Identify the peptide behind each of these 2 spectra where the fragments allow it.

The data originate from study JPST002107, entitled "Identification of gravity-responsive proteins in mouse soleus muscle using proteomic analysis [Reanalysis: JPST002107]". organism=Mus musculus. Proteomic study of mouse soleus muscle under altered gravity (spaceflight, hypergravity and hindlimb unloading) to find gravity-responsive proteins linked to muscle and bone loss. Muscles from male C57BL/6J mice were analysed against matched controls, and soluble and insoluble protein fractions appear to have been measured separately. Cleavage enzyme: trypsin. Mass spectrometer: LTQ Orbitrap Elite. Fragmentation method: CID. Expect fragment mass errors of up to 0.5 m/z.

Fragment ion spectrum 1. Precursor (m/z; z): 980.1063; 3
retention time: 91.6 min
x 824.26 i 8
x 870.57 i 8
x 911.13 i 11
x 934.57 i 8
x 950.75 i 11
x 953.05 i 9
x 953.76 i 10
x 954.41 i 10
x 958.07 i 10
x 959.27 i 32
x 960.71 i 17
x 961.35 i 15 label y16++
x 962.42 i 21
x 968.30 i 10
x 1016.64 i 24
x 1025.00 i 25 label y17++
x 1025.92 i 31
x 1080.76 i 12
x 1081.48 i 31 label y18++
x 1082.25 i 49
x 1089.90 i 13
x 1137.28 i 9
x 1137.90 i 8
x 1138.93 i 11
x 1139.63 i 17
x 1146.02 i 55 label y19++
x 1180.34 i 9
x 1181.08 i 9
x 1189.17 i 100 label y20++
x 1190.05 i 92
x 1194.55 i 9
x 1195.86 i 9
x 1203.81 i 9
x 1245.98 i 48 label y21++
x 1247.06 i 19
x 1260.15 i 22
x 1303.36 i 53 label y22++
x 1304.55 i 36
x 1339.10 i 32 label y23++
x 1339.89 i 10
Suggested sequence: M[+15.9949]DADLSQLQTEVEEAVQEC[+57.0215]RNAEEK (prob. 90%)

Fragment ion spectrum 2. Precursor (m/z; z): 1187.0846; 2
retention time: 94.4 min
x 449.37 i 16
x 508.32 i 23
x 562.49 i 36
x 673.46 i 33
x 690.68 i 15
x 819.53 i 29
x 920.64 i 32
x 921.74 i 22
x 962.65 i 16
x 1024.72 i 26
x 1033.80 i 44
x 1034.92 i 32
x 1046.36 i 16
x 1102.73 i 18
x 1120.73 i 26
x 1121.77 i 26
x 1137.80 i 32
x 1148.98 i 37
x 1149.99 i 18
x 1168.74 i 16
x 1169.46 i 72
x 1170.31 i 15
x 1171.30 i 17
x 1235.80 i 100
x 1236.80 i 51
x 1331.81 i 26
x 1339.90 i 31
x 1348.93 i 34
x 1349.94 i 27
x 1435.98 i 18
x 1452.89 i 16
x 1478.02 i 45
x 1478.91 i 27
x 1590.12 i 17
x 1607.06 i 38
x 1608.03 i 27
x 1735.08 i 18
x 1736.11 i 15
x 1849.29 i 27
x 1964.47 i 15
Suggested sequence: unidentified